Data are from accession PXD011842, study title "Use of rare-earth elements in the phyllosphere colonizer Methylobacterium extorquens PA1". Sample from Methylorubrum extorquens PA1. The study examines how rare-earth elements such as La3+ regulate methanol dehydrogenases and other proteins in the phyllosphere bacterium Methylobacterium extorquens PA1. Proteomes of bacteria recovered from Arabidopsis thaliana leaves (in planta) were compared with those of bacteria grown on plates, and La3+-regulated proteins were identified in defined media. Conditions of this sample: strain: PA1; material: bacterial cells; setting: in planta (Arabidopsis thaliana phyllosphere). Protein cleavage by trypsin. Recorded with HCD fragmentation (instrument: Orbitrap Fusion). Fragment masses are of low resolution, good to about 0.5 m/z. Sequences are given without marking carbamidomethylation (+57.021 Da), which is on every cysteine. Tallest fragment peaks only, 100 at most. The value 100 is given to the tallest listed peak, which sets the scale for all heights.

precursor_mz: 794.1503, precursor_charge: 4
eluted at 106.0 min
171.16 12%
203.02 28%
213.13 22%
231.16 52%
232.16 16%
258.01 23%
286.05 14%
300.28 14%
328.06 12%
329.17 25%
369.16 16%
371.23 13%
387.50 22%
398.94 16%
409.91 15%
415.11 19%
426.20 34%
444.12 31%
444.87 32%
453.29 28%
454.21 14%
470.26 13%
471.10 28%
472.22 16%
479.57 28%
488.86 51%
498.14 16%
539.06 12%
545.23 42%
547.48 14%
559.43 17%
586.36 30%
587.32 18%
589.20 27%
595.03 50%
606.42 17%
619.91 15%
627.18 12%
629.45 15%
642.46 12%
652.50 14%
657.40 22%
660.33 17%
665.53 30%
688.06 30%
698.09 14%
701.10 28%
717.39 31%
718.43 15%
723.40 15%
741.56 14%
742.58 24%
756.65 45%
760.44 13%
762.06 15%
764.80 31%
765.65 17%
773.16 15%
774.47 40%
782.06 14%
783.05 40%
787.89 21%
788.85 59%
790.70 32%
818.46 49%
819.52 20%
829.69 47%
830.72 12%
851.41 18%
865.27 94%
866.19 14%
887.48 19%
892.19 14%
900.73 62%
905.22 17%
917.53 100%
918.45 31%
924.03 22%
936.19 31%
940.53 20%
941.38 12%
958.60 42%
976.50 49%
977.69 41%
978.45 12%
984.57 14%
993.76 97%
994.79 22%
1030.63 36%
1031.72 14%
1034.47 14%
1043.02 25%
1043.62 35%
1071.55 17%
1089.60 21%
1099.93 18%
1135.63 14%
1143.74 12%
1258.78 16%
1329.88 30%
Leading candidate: TETGGSATSLALVDAAAEQAADLIVTGAYGHGR (0.99)
Mods: none
Molecular formula: C134H217N39O50
Share of listed intensity explained: 45%
Bonds covered: 21 of 32
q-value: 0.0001
Ions assigned:
b2-H2O	213.13
b2	231.16
y2	232.16
y3	369.16
b4-H2O	371.23
y8++	409.91
y4	426.20
y5	589.20
y6	660.33
y13++	665.53
y14++	701.10
y7	717.39
y7 iso1	718.43
b16++	723.40
y8	818.46
y8 iso1	819.52
y16++	829.69
y17++	865.27
b10-H2O or b19++	887.48
y18++	900.73
y9	917.53
y9 iso1	918.45
y19++	936.19
b21++	958.60
b11	976.50
y20++	993.76
y10	1030.63
y10 iso1	1031.72
y21++	1043.02
b12-H2O	1071.55
b12	1089.60
y22++	1099.93
y11	1143.74
y12	1258.78
y13	1329.88